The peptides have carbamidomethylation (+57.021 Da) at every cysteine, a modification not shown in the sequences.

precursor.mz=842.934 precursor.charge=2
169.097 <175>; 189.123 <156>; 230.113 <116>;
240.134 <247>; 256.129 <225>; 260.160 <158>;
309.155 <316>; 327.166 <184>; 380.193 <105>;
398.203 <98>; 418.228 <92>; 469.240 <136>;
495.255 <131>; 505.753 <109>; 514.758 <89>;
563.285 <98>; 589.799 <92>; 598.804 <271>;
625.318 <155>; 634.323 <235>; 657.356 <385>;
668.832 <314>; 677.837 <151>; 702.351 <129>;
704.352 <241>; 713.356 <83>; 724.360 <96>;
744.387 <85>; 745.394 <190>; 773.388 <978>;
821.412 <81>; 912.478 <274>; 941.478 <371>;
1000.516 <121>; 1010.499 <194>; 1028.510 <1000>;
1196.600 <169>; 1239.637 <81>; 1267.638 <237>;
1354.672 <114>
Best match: SVGRQSSAPASPAASAAGL, probability 99%
Molecular formula: C69H117N23O26; Matched intensity: 93%; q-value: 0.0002; Residues the ladder does not order: S1-S7, P9-A10, G18-L19
Identified fragments:
169.097,b2-H2O
189.123,y2
230.113,int AAS
240.134,int APA
256.129,int SAP
260.160,y3
327.166,int SAPA
398.203,int PAASA
418.228,y5
469.240,int PAASAA
495.255,int PASPAA
505.753,b11-H2O++
514.758,b11++
563.285,b12++
589.799,b13-H2O++
598.804,b13++
625.318,b14-H2O++
634.323,b14++
657.356,y8
668.832,b15-H2O++
677.837,b15++
702.351,b7
704.352,b16-H2O++
713.356,b16++
744.387,y9
745.394,a8
773.388,b8
912.478,y11
941.478,b10
1000.516,a11
1010.499,b11-H2O
1028.510,b11
1196.600,b13
1239.637,a14
1267.638,b14
1354.672,b15

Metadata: The sample comes from Homo sapiens. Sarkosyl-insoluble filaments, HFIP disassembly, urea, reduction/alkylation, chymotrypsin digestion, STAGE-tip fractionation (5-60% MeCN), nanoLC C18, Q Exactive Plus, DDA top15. Sample details: material: prefrontal cortex, sarkosyl-insoluble filament extract; clinical group: FTLD-TDP type C; extract: sarkosyl-insoluble, chymotrypsin digest; fraction: 3. The peptides come from proteins digested with chymotrypsin. Precursors were fragmented using HCD; instrument: Q Exactive Plus.